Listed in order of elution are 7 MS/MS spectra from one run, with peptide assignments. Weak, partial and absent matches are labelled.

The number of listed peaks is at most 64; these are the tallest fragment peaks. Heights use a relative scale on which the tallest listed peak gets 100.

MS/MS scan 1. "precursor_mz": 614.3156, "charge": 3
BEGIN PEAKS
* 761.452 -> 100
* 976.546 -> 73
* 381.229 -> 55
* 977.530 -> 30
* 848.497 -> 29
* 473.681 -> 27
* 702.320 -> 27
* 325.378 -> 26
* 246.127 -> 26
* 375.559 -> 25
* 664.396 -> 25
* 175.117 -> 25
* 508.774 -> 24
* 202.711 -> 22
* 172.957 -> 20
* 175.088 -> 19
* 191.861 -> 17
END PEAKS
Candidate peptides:
1) MATAAQQYGASPFLSGLK | very likely
Bond coverage: 5 of 17
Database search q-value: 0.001
Neutral mass: 1839.925 Da
Order not shown by the fragments: M1-Q7, G9-A10, F13-K18
Fragment assignments:
BEGIN PEAKS
* 761.452 -> 100 [y7]
* 976.546 -> 73 [y10]
* 381.229 -> 55 [y7 2+]
* 977.530 -> 30 [none]
* 848.497 -> 29 [y8]
* 473.681 -> 27 [none]
* 702.320 -> 27 [b7]
* 325.378 -> 26 [none]
* 246.127 -> 26 [none]
* 375.559 -> 25 [none]
* 664.396 -> 25 [y6]
* 175.117 -> 25 [none]
* 508.774 -> 24 [none]
* 202.711 -> 22 [none]
* 172.957 -> 20 [none]
* 175.088 -> 19 [a2]
* 191.861 -> 17 [none]
END PEAKS

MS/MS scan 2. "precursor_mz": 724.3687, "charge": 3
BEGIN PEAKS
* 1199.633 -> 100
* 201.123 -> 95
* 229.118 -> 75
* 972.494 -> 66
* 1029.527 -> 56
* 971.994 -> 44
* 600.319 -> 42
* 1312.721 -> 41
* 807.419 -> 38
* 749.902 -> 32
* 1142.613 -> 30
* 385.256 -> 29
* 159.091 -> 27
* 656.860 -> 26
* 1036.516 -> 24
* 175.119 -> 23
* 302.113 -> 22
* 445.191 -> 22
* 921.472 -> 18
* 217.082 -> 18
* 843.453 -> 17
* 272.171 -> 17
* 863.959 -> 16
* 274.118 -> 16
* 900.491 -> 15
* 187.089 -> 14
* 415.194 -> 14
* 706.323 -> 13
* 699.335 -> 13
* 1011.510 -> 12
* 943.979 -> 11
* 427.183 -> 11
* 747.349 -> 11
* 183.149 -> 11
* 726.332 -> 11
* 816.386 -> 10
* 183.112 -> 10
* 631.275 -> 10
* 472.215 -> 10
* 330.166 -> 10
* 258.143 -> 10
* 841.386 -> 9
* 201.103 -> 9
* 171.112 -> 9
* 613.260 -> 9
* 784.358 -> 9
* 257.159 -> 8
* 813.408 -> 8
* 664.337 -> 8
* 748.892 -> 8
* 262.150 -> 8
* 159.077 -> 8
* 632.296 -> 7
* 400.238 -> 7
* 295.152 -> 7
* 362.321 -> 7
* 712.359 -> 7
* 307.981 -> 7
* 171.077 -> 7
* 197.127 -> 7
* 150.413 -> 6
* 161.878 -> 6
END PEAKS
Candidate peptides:
1) VETDIDWLGIEE(+57.02)SNKPIR | toss-up
2) VETDIDWLGIEESNK(+57.02)PIR | long shot
3) VETDIDWLGIE(+57.02)ESNKPIR | long shot
Neutral mass: 2170.084 Da
Fragment assignments (top candidate):
BEGIN PEAKS
* 1199.633 -> 100 [y10]
* 201.123 -> 95 [a2]
* 229.118 -> 75 [b2]
* 972.494 -> 66 [y16 2+ 13C]
* 1029.527 -> 56 [y8]
* 971.994 -> 44 [y16 2+]
* 600.319 -> 42 [y10 2+]
* 1312.721 -> 41 [y11]
* 807.419 -> 38 [y13 2+]
* 749.902 -> 32 [y12 2+]
* 1142.613 -> 30 [y9]
* 385.256 -> 29 [y3]
* 159.091 -> 27 [imm W]
* 656.860 -> 26 [y11 2+]
* 1036.516 -> 24 [y17 2+]
* 175.119 -> 23 [y1]
* 302.113 -> 22 [int DW]
* 445.191 -> 22 [b4]
* 921.472 -> 18 [y15 2+]
* 217.082 -> 18 [int TD]
* 843.453 -> 17 [none]
* 272.171 -> 17 [none]
* 863.959 -> 16 [y14 2+]
* 274.118 -> 16 [int DW-CO]
* 900.491 -> 15 [y7]
* 187.089 -> 14 [none]
* 415.194 -> 14 [int IDW]
* 706.323 -> 13 [none]
* 699.335 -> 13 [none]
* 1011.510 -> 12 [none]
* 943.979 -> 11 [none]
* 427.183 -> 11 [b4-H2O]
* 747.349 -> 11 [none]
* 183.149 -> 11 [none]
* 726.332 -> 11 [none]
* 816.386 -> 10 [none]
* 183.112 -> 10 [none]
* 631.275 -> 10 [none]
* 472.215 -> 10 [int DWLG]
* 330.166 -> 10 [b3]
* 258.143 -> 10 [none]
* 841.386 -> 9 [none]
* 201.103 -> 9 [none]
* 171.112 -> 9 [int LG]
* 613.260 -> 9 [none]
* 784.358 -> 9 [none]
* 257.159 -> 8 [none]
* 813.408 -> 8 [none]
* 664.337 -> 8 [none]
* 748.892 -> 8 [none]
* 262.150 -> 8 [none]
* 159.077 -> 8 [none]
* 632.296 -> 7 [none]
* 400.238 -> 7 [none]
* 295.152 -> 7 [none]
* 362.321 -> 7 [none]
* 712.359 -> 7 [none]
* 307.981 -> 7 [none]
* 171.077 -> 7 [none]
* 197.127 -> 7 [none]
* 150.413 -> 6 [none]
* 161.878 -> 6 [none]
END PEAKS

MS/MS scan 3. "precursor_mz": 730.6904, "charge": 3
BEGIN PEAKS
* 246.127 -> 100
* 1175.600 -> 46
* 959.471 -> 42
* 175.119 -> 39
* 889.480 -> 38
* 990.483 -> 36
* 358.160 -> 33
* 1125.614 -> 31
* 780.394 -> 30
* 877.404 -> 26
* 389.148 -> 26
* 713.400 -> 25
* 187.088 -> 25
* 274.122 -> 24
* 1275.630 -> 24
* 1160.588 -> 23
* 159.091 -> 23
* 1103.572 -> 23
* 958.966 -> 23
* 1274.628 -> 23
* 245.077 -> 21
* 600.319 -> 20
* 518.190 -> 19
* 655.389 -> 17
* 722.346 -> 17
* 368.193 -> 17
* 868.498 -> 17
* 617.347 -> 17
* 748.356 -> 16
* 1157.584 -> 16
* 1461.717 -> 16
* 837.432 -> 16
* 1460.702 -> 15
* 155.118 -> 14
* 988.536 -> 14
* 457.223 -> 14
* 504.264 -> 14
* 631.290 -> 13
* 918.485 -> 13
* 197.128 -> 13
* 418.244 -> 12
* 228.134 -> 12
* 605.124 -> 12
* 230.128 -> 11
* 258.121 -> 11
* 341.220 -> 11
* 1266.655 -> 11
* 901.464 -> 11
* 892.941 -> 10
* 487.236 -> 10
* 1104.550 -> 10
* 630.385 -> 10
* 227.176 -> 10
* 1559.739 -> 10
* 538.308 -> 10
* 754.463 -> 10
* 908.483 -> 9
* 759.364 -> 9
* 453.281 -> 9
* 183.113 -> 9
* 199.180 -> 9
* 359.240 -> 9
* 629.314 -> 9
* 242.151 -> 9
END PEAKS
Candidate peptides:
1) C(+57.02)LDEIVWNGLLENTDKDR | near certain
Bond coverage: 13 of 17
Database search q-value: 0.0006
Neutral mass: 2189.049 Da
Order not shown by the fragments: C1-L2, N13-D15, K16-D17
Fragment assignments:
BEGIN PEAKS
* 246.127 -> 100 [a2]
* 1175.600 -> 46 [none]
* 959.471 -> 42 [y16 2+ 13C]
* 175.119 -> 39 [y1]
* 889.480 -> 38 [none]
* 990.483 -> 36 [y8]
* 358.160 -> 33 [int LDE]
* 1125.614 -> 31 [none]
* 780.394 -> 30 [y13 2+]
* 877.404 -> 26 [y7]
* 389.148 -> 26 [b3]
* 713.400 -> 25 [none]
* 187.088 -> 25 [none]
* 274.122 -> 24 [b2]
* 1275.630 -> 24 [y11 13C]
* 1160.588 -> 23 [y10]
* 159.091 -> 23 [imm W]
* 1103.572 -> 23 [y9]
* 958.966 -> 23 [y16 2+]
* 1274.628 -> 23 [y11]
* 245.077 -> 21 [int DE]
* 600.319 -> 20 [none]
* 518.190 -> 19 [b4]
* 655.389 -> 17 [none]
* 722.346 -> 17 [y12-NH3 2+]
* 368.193 -> 17 [none]
* 868.498 -> 17 [none]
* 617.347 -> 17 [none]
* 748.356 -> 16 [y6]
* 1157.584 -> 16 [none]
* 1461.717 -> 16 [y12 13C]
* 837.432 -> 16 [none]
* 1460.702 -> 15 [y12]
* 155.118 -> 14 [none]
* 988.536 -> 14 [none]
* 457.223 -> 14 [none]
* 504.264 -> 14 [none]
* 631.290 -> 13 [none]
* 918.485 -> 13 [none]
* 197.128 -> 13 [none]
* 418.244 -> 12 [y3]
* 228.134 -> 12 [none]
* 605.124 -> 12 [none]
* 230.128 -> 11 [none]
* 258.121 -> 11 [none]
* 341.220 -> 11 [none]
* 1266.655 -> 11 [none]
* 901.464 -> 11 [y15 2+]
* 892.941 -> 10 [y15-NH3 2+]
* 487.236 -> 10 [y8-NH3 2+]
* 1104.550 -> 10 [none]
* 630.385 -> 10 [none]
* 227.176 -> 10 [int LL]
* 1559.739 -> 10 [none]
* 538.308 -> 10 [none]
* 754.463 -> 10 [none]
* 908.483 -> 9 [none]
* 759.364 -> 9 [none]
* 453.281 -> 9 [none]
* 183.113 -> 9 [none]
* 199.180 -> 9 [int LL-CO]
* 359.240 -> 9 [none]
* 629.314 -> 9 [y11-NH3 2+]
* 242.151 -> 9 [none]
END PEAKS

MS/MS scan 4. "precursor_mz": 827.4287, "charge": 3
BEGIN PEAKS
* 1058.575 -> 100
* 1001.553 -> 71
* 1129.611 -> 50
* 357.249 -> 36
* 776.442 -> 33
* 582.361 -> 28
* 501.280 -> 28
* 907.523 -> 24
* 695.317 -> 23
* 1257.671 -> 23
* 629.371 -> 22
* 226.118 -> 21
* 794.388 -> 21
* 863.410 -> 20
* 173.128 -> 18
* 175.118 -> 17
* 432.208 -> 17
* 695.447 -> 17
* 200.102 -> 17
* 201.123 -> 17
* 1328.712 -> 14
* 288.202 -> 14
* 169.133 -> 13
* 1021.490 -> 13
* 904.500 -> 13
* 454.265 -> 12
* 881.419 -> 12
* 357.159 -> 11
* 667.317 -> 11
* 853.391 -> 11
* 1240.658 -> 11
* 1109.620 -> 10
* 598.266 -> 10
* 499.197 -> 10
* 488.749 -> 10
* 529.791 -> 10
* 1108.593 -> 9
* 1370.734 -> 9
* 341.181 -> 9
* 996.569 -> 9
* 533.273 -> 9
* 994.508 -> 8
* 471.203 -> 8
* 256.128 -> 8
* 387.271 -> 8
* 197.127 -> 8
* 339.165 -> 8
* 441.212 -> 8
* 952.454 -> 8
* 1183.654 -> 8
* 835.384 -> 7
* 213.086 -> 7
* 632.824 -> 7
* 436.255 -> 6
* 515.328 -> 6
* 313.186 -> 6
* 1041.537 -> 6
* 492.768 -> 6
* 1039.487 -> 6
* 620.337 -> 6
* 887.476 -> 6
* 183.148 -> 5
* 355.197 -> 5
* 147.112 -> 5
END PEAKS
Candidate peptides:
1) SAPVC(+57.02)GD(-18.01)LAVSLAQAGPQFNQVLR | likely
Neutral mass: 2479.264 Da
Fragment assignments:
BEGIN PEAKS
* 1058.575 -> 100 [y9]
* 1001.553 -> 71 [y8]
* 1129.611 -> 50 [y10]
* 357.249 -> 36 [none]
* 776.442 -> 33 [y6]
* 582.361 -> 28 [none]
* 501.280 -> 28 [y8 2+]
* 907.523 -> 24 [none]
* 695.317 -> 23 [none]
* 1257.671 -> 23 [y11]
* 629.371 -> 22 [y5]
* 226.118 -> 21 [int PQ]
* 794.388 -> 21 [none]
* 863.410 -> 20 [none]
* 173.128 -> 18 [int SL-CO]
* 175.118 -> 17 [y1]
* 432.208 -> 17 [none]
* 695.447 -> 17 [none]
* 200.102 -> 17 [int AQ]
* 201.123 -> 17 [int SL]
* 1328.712 -> 14 [y12]
* 288.202 -> 14 [y2]
* 169.133 -> 13 [int PV-CO]
* 1021.490 -> 13 [none]
* 904.500 -> 13 [y7]
* 454.265 -> 12 [none]
* 881.419 -> 12 [none]
* 357.159 -> 11 [int PVC(+57.02)]
* 667.317 -> 11 [none]
* 853.391 -> 11 [b9]
* 1240.658 -> 11 [none]
* 1109.620 -> 10 [none]
* 598.266 -> 10 [none]
* 499.197 -> 10 [none]
* 488.749 -> 10 [none]
* 529.791 -> 10 [y9 2+]
* 1108.593 -> 9 [none]
* 1370.734 -> 9 [none]
* 341.181 -> 9 [none]
* 996.569 -> 9 [none]
* 533.273 -> 9 [none]
* 994.508 -> 8 [none]
* 471.203 -> 8 [none]
* 256.128 -> 8 [b3]
* 387.271 -> 8 [y3]
* 197.127 -> 8 [int PV]
* 339.165 -> 8 [int GD(-18.01)LA]
* 441.212 -> 8 [none]
* 952.454 -> 8 [b10]
* 1183.654 -> 8 [none]
* 835.384 -> 7 [b9-H2O]
* 213.086 -> 7 [none]
* 632.824 -> 7 [none]
* 436.255 -> 6 [none]
* 515.328 -> 6 [y4]
* 313.186 -> 6 [int LAQ]
* 1041.537 -> 6 [none]
* 492.768 -> 6 [y8-NH3 2+]
* 1039.487 -> 6 [b11]
* 620.337 -> 6 [none]
* 887.476 -> 6 [y7-NH3]
* 183.148 -> 5 [none]
* 355.197 -> 5 [b4]
* 147.112 -> 5 [none]
END PEAKS

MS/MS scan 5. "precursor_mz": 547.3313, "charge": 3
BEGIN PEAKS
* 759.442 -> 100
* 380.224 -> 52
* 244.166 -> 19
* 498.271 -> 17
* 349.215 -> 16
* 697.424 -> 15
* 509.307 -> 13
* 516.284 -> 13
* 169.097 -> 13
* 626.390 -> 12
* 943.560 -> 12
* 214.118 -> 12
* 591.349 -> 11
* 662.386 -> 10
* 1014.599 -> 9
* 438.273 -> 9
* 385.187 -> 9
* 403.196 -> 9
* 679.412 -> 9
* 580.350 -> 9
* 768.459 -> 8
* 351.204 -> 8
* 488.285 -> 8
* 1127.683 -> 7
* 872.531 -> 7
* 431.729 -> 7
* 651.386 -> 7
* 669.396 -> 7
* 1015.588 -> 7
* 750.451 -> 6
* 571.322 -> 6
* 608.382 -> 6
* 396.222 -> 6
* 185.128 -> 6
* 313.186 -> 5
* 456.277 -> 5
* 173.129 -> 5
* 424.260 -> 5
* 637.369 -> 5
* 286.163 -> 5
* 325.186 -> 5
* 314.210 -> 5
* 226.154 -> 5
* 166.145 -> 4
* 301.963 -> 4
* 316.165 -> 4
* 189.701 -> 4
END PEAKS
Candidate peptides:
1) AAAVSILAALPAFSLPK | near certain
Bond coverage: 10 of 16
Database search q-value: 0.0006
Neutral mass: 1638.972 Da
Order not shown by the fragments: S5-I6, F13-L15, P16-K17
Fragment assignments:
BEGIN PEAKS
* 759.442 -> 100 [y7]
* 380.224 -> 52 [y7 2+]
* 244.166 -> 19 [y2]
* 498.271 -> 17 [none]
* 349.215 -> 16 [none]
* 697.424 -> 15 [b8]
* 509.307 -> 13 [none]
* 516.284 -> 13 [int PAFSL]
* 169.097 -> 13 [int PA]
* 626.390 -> 12 [b7]
* 943.560 -> 12 [y9]
* 214.118 -> 12 [b3]
* 591.349 -> 11 [y5]
* 662.386 -> 10 [y6]
* 1014.599 -> 9 [y10]
* 438.273 -> 9 [none]
* 385.187 -> 9 [none]
* 403.196 -> 9 [int PAFS]
* 679.412 -> 9 [b8-H2O]
* 580.350 -> 9 [none]
* 768.459 -> 8 [b9]
* 351.204 -> 8 [none]
* 488.285 -> 8 [none]
* 1127.683 -> 7 [y11]
* 872.531 -> 7 [y8]
* 431.729 -> 7 [none]
* 651.386 -> 7 [none]
* 669.396 -> 7 [none]
* 1015.588 -> 7 [none]
* 750.451 -> 6 [b9-H2O]
* 571.322 -> 6 [none]
* 608.382 -> 6 [b7-H2O]
* 396.222 -> 6 [none]
* 185.128 -> 6 [int LA]
* 313.186 -> 5 [b4]
* 456.277 -> 5 [none]
* 173.129 -> 5 [none]
* 424.260 -> 5 [none]
* 637.369 -> 5 [none]
* 286.163 -> 5 [none]
* 325.186 -> 5 [none]
* 314.210 -> 5 [int SIL]
* 226.154 -> 5 [y2-H2O]
* 166.145 -> 4 [none]
* 301.963 -> 4 [none]
* 316.165 -> 4 [int PAF]
* 189.701 -> 4 [none]
END PEAKS

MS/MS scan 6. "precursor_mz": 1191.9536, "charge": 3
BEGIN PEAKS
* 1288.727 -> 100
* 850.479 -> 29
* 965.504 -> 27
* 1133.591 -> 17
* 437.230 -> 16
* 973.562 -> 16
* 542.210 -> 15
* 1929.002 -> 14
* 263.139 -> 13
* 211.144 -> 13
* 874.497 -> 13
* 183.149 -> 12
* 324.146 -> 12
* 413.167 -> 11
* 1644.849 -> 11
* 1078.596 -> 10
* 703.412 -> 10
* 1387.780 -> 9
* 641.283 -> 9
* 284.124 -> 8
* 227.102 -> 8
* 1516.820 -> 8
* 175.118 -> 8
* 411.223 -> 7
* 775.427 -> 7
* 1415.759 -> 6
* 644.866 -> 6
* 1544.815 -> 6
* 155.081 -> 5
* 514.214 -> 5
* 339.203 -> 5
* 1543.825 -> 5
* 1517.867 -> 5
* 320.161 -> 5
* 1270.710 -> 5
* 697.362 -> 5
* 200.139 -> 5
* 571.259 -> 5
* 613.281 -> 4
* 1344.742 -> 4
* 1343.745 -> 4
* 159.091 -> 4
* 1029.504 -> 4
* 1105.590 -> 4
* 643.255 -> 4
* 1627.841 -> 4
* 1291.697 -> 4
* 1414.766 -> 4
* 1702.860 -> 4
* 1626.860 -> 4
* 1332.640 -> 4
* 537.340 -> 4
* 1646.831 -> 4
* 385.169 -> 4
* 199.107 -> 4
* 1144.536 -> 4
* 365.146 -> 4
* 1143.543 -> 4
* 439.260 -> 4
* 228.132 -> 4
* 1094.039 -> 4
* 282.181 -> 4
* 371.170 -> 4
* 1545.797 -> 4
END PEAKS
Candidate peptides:
1) WHLPLGAVVC(+57.02)PLAETPEGEEVPLIDFGSTGIIR as its M+1 isotope | near certain
Bond coverage: 18 of 32
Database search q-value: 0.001
Neutral mass: 3572.839 Da (M+1 peak)
Order not shown by the fragments: W1-H2, P4-A7, P11-L12, P16-E19, P22-L23, G27-I32
Fragment assignments:
BEGIN PEAKS
* 1288.727 -> 100 [y12]
* 850.479 -> 29 [y8]
* 965.504 -> 27 [y9]
* 1133.591 -> 17 [b10]
* 437.230 -> 16 [b3]
* 973.562 -> 16 [b9]
* 542.210 -> 15 [int PEGEE]
* 1929.002 -> 14 [y18]
* 263.139 -> 13 [none]
* 211.144 -> 13 [int LP]
* 874.497 -> 13 [b8]
* 183.149 -> 12 [int LP-CO]
* 324.146 -> 12 [b2]
* 413.167 -> 11 [int PEGE]
* 1644.849 -> 11 [b15]
* 1078.596 -> 10 [y10]
* 703.412 -> 10 [y7]
* 1387.780 -> 9 [y13]
* 641.283 -> 9 [none]
* 284.124 -> 8 [int PEG]
* 227.102 -> 8 [int PE]
* 1516.820 -> 8 [y14]
* 175.118 -> 8 [y1]
* 411.223 -> 7 [int PLAE]
* 775.427 -> 7 [b7]
* 1415.759 -> 6 [b13 13C]
* 644.866 -> 6 [y12 2+]
* 1544.815 -> 6 [b14 13C]
* 155.081 -> 5 [none]
* 514.214 -> 5 [none]
* 339.203 -> 5 [int PLGA]
* 1543.825 -> 5 [b14]
* 1517.867 -> 5 [none]
* 320.161 -> 5 [none]
* 1270.710 -> 5 [y12-H2O]
* 697.362 -> 5 [none]
* 200.139 -> 5 [none]
* 571.259 -> 5 [none]
* 613.281 -> 4 [none]
* 1344.742 -> 4 [b12 13C]
* 1343.745 -> 4 [b12]
* 159.091 -> 4 [imm W]
* 1029.504 -> 4 [none]
* 1105.590 -> 4 [none]
* 643.255 -> 4 [none]
* 1627.841 -> 4 [none]
* 1291.697 -> 4 [none]
* 1414.766 -> 4 [b13]
* 1702.860 -> 4 [none]
* 1626.860 -> 4 [b15-H2O]
* 1332.640 -> 4 [none]
* 537.340 -> 4 [int PLGAVV]
* 1646.831 -> 4 [none]
* 385.169 -> 4 [int TPEG]
* 199.107 -> 4 [int TP]
* 1144.536 -> 4 [none]
* 365.146 -> 4 [none]
* 1143.543 -> 4 [none]
* 439.260 -> 4 [none]
* 228.132 -> 4 [int GAV]
* 1094.039 -> 4 [none]
* 282.181 -> 4 [int PLA]
* 371.170 -> 4 [none]
* 1545.797 -> 4 [none]
END PEAKS

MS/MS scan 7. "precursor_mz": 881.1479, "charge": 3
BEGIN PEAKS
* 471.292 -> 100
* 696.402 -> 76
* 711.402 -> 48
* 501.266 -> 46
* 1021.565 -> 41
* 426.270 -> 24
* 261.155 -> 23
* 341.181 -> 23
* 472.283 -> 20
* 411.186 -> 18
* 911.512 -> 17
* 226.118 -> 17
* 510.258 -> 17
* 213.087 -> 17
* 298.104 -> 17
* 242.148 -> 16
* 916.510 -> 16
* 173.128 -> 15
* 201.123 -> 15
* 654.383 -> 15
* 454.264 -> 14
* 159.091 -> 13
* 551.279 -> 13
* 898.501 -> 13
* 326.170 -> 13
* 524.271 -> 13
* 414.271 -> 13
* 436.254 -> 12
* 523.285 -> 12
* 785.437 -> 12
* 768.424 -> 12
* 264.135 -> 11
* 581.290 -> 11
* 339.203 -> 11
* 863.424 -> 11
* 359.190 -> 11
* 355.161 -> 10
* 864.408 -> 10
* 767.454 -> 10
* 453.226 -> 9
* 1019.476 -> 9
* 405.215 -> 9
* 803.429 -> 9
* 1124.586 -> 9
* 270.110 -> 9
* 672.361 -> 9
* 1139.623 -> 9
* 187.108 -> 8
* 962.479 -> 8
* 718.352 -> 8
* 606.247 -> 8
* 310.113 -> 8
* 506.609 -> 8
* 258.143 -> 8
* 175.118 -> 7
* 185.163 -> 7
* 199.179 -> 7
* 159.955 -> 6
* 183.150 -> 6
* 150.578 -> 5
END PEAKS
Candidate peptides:
1) ISGTLLSLMIQYVSNPDLPQPLKN | very likely
Bond coverage: 9 of 23
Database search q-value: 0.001
Neutral mass: 2640.422 Da
Order not shown by the fragments: I1-S2, L6-M9, I10-N15, P16-L18, P19-Q20, P21-L22, K23-N24
Fragment assignments:
BEGIN PEAKS
* 471.292 -> 100 [y4]
* 696.402 -> 76 [y6]
* 711.402 -> 48 [none]
* 501.266 -> 46 [none]
* 1021.565 -> 41 [y9]
* 426.270 -> 24 [none]
* 261.155 -> 23 [y2]
* 341.181 -> 23 [b4-H2O]
* 472.283 -> 20 [b5]
* 411.186 -> 18 [none]
* 911.512 -> 17 [none]
* 226.118 -> 17 [int PQ]
* 510.258 -> 17 [none]
* 213.087 -> 17 [int PD]
* 298.104 -> 17 [none]
* 242.148 -> 16 [int IQ]
* 916.510 -> 16 [b9]
* 173.128 -> 15 [a2]
* 201.123 -> 15 [b2]
* 654.383 -> 15 [b7-H2O]
* 454.264 -> 14 [b5-H2O]
* 159.091 -> 13 [none]
* 551.279 -> 13 [int PDLPQ]
* 898.501 -> 13 [b9-H2O]
* 326.170 -> 13 [int PDL]
* 524.271 -> 13 [none]
* 414.271 -> 13 [none]
* 436.254 -> 12 [int LPQP]
* 523.285 -> 12 [none]
* 785.437 -> 12 [none]
* 768.424 -> 12 [none]
* 264.135 -> 11 [none]
* 581.290 -> 11 [none]
* 339.203 -> 11 [int LPQ]
* 863.424 -> 11 [none]
* 359.190 -> 11 [b4]
* 355.161 -> 10 [none]
* 864.408 -> 10 [none]
* 767.454 -> 10 [b8-H2O]
* 453.226 -> 9 [none]
* 1019.476 -> 9 [none]
* 405.215 -> 9 [int IQY]
* 803.429 -> 9 [none]
* 1124.586 -> 9 [none]
* 270.110 -> 9 [none]
* 672.361 -> 9 [none]
* 1139.623 -> 9 [none]
* 187.108 -> 8 [int VS]
* 962.479 -> 8 [none]
* 718.352 -> 8 [none]
* 606.247 -> 8 [none]
* 310.113 -> 8 [none]
* 506.609 -> 8 [none]
* 258.143 -> 8 [b3]
* 175.118 -> 7 [none]
* 185.163 -> 7 [none]
* 199.179 -> 7 [none]
* 159.955 -> 6 [none]
* 183.150 -> 6 [none]
* 150.578 -> 5 [none]
END PEAKS

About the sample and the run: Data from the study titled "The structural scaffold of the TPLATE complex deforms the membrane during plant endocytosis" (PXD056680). The sample analysed here came from Arabidopsis thaliana. The study determines the structure and flexibility of the plant TPLATE endocytic complex by integrative structural approaches including crosslinking mass spectrometry. enzyme=trypsin.